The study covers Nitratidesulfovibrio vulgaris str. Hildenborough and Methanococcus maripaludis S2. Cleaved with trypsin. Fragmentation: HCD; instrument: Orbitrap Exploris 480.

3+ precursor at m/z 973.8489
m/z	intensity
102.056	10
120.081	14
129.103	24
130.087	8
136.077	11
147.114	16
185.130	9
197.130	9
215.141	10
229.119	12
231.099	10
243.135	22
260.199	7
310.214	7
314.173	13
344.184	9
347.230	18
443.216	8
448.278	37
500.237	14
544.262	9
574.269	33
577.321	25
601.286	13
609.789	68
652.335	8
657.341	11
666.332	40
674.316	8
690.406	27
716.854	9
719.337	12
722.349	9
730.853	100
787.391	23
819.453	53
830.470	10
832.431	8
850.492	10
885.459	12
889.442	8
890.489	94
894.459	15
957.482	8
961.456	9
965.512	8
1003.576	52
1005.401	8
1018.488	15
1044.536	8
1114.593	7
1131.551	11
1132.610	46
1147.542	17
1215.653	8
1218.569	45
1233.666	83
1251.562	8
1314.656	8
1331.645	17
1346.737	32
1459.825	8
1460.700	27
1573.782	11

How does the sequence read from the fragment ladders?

With m/z 973.8489 and charge 3+, the precursor has a neutral mass of 2918.525 Da.

y ladder as read from the C-terminus, with water plus a proton (19.018) as the base:
y1 147.114: +128.096 = K
y2 260.199: +113.085 = L/I
y3 347.230: +87.031 = S
y4 448.278: +101.048 = T
y5 577.321: +129.043 = E
y6 690.406: +113.085 = L/I
y7 819.453: +129.047 = E
y8 890.489: +71.036 = A
y9 1003.576: +113.087 = L/I
y10 1132.610: +129.034 = E
y11 1233.666: +101.056 = T
y12 1346.737: +113.071 = L/I
y13 1459.825: +113.088 = L/I
Delta mass, final y ion to intact peptide (MH+): 1459.71 = an unassigned stretch

b ions read from the N-terminal end; the starting point is a proton (1.007):
b2 229.119: +228.112 = possibly D + L/I, or E + V, or M + P
b? 500.237: +271.118 = possibly D + R
b? 889.442: +389.205 = an unassigned stretch
b? 1018.488: +129.046 = E
b? 1147.542: +129.054 = E
b? 1218.569: +71.027 = A
b? 1331.645: +113.076 = L/I
b? 1460.700: +129.055 = E
b? 1573.782: +113.082 = L/I

Putting the steps together: {228.112}{271.118}{389.205}EEALELLTELAELETSLK. This is not a full sequence. Any L could be I.

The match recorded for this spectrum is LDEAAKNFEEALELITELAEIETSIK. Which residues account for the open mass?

LD weighs 228.111, for the gap of 228.112.
EAA weighs 271.117, for the gap of 271.118.
KNF weighs 389.206, for the gap of 389.205.
Whole peptide: calculated 2918.501 Da, measured 2918.525.

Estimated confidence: high
Assigned peaks: 730.853: b13²⁺ | 890.489: y8 | 1233.666: y11 | 609.789: b11²⁺ | 819.453: y7 | 1003.576: y9 | 1132.610: y10 | 1218.569: b11 | 666.332: b12²⁺ | 448.278: y4 | 574.269: b10²⁺ | 1346.737: y12 | 690.406: y6 | 1460.700: b13 | 577.321: y5 | 129.103: y1-H2O | 787.391: b14²⁺ | 243.135: internal-LE | 347.230: y3 | 1147.542: b10 | 1331.645: b12 | 147.114: y1 | 894.459: b16²⁺ | 1018.488: b9 | 120.081: F immonium | 500.237: b5 | 314.173: internal-EAL | 885.459: b16-H2O²⁺ | 229.119: b2 | 1573.782: b14 | 215.141: internal-IT | 102.056: E immonium | 231.099: internal-TE | 344.184: internal-ITE | 197.130: internal-IT-H2O | 722.349: b13-NH3²⁺ | 185.130: internal-AL | 443.216: internal-EEAL | 1459.825: y13 | 130.087: y1-NH3 | 889.442: b8 | 1215.653: y11-H2O | 260.199: y2 | 1114.593: y10-H2O